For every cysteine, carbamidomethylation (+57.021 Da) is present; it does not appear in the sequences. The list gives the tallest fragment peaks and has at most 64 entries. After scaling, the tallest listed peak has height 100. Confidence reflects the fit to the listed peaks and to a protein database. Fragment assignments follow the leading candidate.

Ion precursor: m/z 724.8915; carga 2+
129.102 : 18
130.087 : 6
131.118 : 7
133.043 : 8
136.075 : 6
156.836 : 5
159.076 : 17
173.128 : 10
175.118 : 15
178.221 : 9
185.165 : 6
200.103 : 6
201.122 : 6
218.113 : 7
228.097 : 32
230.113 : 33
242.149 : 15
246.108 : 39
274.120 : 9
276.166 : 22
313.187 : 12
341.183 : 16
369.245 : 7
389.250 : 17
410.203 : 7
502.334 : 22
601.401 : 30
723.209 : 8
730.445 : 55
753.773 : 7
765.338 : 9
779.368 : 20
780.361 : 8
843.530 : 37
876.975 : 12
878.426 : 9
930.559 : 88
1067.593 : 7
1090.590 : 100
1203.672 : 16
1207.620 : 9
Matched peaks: y1 +R 175.118; y2 +T 276.166; y3 +I 389.250; y4 +L 502.334; y5 +V 601.401; y6 +E 730.445; y7 +L 843.530; y8 +S 930.559; y9 +C 1090.590; y10 +L 1203.672; b2 +TG 159.076; b3 +S 246.108; b3-H2O 228.097; b4-H2O 341.183; a3 218.113; internal SL-CO 173.128; internal SL 201.122; internal LC 274.120; imm C(cam) 133.043
Putative peptide: TGSLCSLEVLITR, 99%
Modified residues: only the fixed ones | Elemental formula: C61H109N17O21S | Explained intensity: 71% | Cleavages seen: 11 of 12 | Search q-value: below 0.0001 | Order not shown by the fragments: T1-G2

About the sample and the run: The sample originates from Homo sapiens. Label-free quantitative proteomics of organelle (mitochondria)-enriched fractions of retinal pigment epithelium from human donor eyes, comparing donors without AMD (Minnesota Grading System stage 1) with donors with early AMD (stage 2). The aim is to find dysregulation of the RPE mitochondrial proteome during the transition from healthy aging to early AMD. The proteins underwent trypsin digestion. Run on Orbitrap Fusion Lumos.